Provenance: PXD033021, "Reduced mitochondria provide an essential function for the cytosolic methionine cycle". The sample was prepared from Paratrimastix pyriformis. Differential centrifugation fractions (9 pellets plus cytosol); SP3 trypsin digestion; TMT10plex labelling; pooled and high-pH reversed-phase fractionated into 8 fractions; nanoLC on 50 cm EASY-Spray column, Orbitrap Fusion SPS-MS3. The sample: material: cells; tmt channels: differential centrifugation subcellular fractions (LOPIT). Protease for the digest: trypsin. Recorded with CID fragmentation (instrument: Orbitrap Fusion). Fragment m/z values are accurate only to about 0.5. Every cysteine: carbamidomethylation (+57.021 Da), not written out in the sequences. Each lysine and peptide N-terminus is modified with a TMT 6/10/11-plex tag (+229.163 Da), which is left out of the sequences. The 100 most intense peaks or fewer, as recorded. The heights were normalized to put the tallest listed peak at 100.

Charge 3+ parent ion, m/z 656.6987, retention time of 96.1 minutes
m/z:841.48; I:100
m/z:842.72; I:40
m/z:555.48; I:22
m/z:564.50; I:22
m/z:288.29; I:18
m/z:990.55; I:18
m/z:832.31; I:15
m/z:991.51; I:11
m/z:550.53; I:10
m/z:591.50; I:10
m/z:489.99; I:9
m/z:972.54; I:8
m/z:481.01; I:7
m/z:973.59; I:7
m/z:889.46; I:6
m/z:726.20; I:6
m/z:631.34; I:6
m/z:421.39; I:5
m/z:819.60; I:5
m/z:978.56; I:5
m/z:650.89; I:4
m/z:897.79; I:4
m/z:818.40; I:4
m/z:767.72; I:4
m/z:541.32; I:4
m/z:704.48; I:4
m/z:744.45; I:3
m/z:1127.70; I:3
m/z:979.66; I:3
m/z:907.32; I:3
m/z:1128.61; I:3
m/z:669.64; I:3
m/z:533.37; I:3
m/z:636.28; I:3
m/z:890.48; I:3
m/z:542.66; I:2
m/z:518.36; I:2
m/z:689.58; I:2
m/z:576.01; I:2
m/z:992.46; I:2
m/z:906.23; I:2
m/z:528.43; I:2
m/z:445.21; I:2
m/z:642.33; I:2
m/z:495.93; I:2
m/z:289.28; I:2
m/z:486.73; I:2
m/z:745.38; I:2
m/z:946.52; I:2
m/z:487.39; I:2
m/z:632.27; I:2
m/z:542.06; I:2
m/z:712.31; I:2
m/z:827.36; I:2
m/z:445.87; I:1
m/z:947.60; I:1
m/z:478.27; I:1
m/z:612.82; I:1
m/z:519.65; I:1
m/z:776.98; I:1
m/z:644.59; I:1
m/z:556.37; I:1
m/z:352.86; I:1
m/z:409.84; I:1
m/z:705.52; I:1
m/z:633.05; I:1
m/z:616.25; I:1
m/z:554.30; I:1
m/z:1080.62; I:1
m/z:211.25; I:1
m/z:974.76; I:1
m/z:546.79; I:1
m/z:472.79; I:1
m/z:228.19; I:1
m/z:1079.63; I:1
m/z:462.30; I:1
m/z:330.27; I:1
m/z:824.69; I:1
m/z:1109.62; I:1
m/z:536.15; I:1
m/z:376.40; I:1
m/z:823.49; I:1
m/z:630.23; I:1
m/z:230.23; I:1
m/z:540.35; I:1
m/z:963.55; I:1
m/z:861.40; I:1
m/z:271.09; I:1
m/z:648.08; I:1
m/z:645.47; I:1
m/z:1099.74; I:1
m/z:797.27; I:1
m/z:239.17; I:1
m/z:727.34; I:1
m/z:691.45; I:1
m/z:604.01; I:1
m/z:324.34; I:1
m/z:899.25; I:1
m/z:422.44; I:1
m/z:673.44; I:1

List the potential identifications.
TMEINATHPIITELR
How sure: 99%

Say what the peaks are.
288.29 is y2+ | 421.39 is y7++ | 489.99 is y8++ | 495.93 is b7++ | 518.36 is y4+ | 555.48 is b8-H2O++ | 564.50 is b8++ | 576.01 is y10++ | 631.34 is y5+ | 632.27 is y5+ M+1 | 689.58 is y12++ | 704.48 is b4+ | 705.52 is b4+ M+1 | 744.45 is y6+ | 745.38 is y6+ M+1 | 818.40 is b5+ | 819.60 is y14++ | 832.31 is b13-H2O++ or b13-NH3++ | 841.48 is y7+ | 889.46 is b6+ | 890.48 is b6+ M+1 | 972.54 is b7-H2O+ | 973.59 is b7-H2O+ M+1 | 978.56 is y8+ | 979.66 is y8+ M+1 | 990.55 is b7+ | 991.51 is b7+ M+1 | 1127.70 is b8+ | 1128.61 is b8+ M+1

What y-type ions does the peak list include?
y2, y4, y5, y6, y7, y8, y10, y12 and y14.